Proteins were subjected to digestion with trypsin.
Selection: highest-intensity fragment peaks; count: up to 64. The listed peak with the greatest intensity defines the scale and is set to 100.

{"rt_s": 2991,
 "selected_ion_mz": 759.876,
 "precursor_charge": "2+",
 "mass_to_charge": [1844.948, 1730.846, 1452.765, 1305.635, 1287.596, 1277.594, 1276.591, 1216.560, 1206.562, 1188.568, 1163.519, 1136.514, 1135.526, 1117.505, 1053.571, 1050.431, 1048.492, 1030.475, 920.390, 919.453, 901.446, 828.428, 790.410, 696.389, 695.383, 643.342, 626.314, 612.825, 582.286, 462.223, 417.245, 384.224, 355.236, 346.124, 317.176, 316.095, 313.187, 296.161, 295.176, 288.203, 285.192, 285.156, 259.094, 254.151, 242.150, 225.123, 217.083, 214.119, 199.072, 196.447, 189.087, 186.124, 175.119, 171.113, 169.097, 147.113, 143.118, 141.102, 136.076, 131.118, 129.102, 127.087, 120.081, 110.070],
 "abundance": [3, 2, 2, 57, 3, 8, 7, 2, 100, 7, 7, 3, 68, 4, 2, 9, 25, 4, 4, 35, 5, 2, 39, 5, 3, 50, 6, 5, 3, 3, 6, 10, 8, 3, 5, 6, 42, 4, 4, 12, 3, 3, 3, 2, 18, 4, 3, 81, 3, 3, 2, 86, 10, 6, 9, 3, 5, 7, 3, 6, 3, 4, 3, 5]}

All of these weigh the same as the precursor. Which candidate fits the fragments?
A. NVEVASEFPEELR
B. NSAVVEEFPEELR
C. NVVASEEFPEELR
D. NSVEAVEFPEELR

C
Compare the matched b and y ions: 8 for A, 7 for B, 13 for C and 6 for D.

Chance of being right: 99%
Matched peaks: 1206.562 is y10; 186.124 is a2; 214.119 is b2; 1135.526 is y9; 1305.635 is y11; 643.342 is y5; 313.187 is b3; 790.410 is y6; 919.453 is y7; 1048.492 is y8; 288.203 is y2; 175.119 is y1; 384.224 is b4; 171.113 is internal-VA; 417.245 is y3; 626.314 is y5-NH3; 143.118 is internal-VA-CO; 901.446 is y7-H2O; 295.176 is b3-H2O; 296.161 is b3-NH3; 1030.475 is y8-H2O; 285.192 is a3; 120.081 is immonium F; 217.083 is internal-SE; 582.286 is b6-H2O; 259.094 is internal-EE; 346.124 is internal-SEE; 199.072 is internal-SE-H2O; 189.087 is internal-SE-CO